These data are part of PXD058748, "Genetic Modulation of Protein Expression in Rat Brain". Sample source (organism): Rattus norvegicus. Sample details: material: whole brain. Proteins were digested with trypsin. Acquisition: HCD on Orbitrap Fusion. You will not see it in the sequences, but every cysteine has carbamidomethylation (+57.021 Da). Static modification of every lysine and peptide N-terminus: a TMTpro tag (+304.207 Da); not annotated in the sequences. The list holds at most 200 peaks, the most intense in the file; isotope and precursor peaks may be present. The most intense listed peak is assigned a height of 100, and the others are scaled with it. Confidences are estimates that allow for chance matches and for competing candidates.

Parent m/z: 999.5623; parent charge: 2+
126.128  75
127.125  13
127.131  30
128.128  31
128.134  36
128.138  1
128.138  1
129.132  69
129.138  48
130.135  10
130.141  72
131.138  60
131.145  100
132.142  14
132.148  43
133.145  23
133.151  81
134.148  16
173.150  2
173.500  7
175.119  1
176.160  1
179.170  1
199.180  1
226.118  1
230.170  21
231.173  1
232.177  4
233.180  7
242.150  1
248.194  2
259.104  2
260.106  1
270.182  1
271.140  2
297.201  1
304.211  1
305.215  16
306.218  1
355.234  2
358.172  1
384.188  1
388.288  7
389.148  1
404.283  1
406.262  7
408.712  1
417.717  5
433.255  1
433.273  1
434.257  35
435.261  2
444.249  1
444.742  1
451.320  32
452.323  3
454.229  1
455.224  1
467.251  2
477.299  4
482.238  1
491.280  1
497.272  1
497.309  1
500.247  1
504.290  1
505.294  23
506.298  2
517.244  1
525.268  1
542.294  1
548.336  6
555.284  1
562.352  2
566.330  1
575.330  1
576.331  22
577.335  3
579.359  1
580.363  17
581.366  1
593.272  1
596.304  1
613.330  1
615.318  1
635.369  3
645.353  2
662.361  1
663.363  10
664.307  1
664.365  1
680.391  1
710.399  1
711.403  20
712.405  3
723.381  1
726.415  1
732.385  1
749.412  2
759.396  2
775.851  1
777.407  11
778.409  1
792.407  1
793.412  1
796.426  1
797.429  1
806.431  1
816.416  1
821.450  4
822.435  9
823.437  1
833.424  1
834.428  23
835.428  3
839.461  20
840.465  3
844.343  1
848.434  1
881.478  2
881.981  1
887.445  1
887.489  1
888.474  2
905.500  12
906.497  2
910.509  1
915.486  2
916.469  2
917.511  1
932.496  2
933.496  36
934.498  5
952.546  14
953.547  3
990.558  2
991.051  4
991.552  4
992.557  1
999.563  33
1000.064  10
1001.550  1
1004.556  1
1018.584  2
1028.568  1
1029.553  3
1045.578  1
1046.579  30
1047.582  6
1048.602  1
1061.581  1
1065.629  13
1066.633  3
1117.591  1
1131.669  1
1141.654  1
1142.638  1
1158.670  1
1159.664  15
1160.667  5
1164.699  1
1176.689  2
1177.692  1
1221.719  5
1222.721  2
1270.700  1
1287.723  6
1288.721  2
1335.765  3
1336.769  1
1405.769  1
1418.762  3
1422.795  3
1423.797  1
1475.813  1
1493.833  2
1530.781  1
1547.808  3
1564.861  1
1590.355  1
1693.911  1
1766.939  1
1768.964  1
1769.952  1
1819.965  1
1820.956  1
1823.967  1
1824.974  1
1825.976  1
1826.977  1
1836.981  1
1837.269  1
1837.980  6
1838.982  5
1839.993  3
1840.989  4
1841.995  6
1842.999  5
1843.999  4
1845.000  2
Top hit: EAASNGVLIQMEK (99%)
Mods: only the fixed ones
Elemental formula: C74[13C]14H150N18[15N]4O27S
Calculated monoisotopic mass: 1997.1113 Da
Cleavages seen: 12 of 12
Protein match: Cerebellin-1 (Cbln1, P63182)
Residues: 151-163
Precursor neutral mass: 1997.110 Da
Order not fixed by the main ion series: none
Peak assignments:
m/z 131.15: reporter
m/z 133.15: reporter
m/z 126.13: reporter
m/z 130.14: reporter
m/z 129.13: reporter
m/z 131.14: reporter
m/z 129.14: reporter
m/z 132.15: reporter
m/z 933.50: b7
m/z 128.13: reporter
m/z 434.26: b1
m/z 999.56: p++
m/z 451.32: y1
m/z 128.13: reporter
m/z 127.13: reporter
m/z 1046.58: b8
m/z 834.43: b6
m/z 505.29: b2
m/z 133.15: reporter
m/z 576.33: b3
m/z 711.40: y3
m/z 839.46: y4
m/z 580.36: y2
m/z 305.22: intact tag
m/z 134.15: reporter
m/z 1159.66: b9
m/z 132.14: reporter
m/z 952.55: y5
m/z 127.13: reporter
m/z 1065.63: y6
m/z 905.50: a7
m/z 777.41: b5
m/z 130.14: reporter
m/z 663.36: b4
m/z 1000.06: p++ 13C
m/z 822.44: y4-NH3
m/z 406.26: a1
m/z 1287.72: b10
m/z 548.34: a3
m/z 1047.58: b8 13C
m/z 934.50: b7 13C
m/z 1221.72: y8
m/z 1160.67: b9 13C
m/z 991.05: p-NH3++
m/z 821.45: y4-H2O
m/z 991.55: p-NH3++ 13C
m/z 477.30: a2
m/z 1029.55: b8-NH3
m/z 953.55: y5 13C
m/z 835.43: b6 13C
m/z 635.37: a4
m/z 1422.80: y10
m/z 1335.77: y9
m/z 1547.81: b12
m/z 712.41: y3 13C
m/z 840.47: y4 13C
m/z 1418.76: b11
m/z 452.32: y1 13C
m/z 577.34: b3 13C
m/z 1066.63: y6 13C
m/z 355.23: internal LIQ
m/z 1493.83: y11
m/z 916.47: b7-NH3
m/z 990.56: p-H2O++
m/z 749.41: a5
m/z 562.35: y2-H2O
m/z 1018.58: a8
m/z 435.26: b1 13C
m/z 645.35: b4-H2O
m/z 1222.72: y8 13C
m/z 906.50: a7 13C
m/z 1288.72: b10 13C
m/z 759.40: b5-H2O
m/z 271.14: internal NGV
m/z 915.49: b7-H2O
m/z 506.30: b2 13C
m/z 259.10: internal SNG
m/z 1564.86: y12
m/z 358.17: internal SNGV
m/z 1131.67: a9
m/z 1142.64: b9-NH3
m/z 778.41: b5 13C
m/z 806.43: a6
m/z 242.15: internal IQ
m/z 823.44: y4-NH3 13C
m/z 1164.70: y7
m/z 1336.77: y9 13C
m/z 1530.78: b12-NH3
m/z 581.37: y2 13C
m/z 389.15: internal QME
m/z 1423.80: y10 13C
m/z 270.18: internal GVL
m/z 128.14: reporter
m/z 816.42: b6-H2O
m/z 1270.70: b10-NH3
m/z 1475.81: y11-H2O
m/z 664.37: b4 13C
m/z 1028.57: b8-H2O
m/z 260.11: internal QM
m/z 1048.60: y6-NH3
m/z 306.22: intact tag 13C
m/z 1405.77: y10-NH3
m/z 1141.65: b9-H2O
m/z 128.14: reporter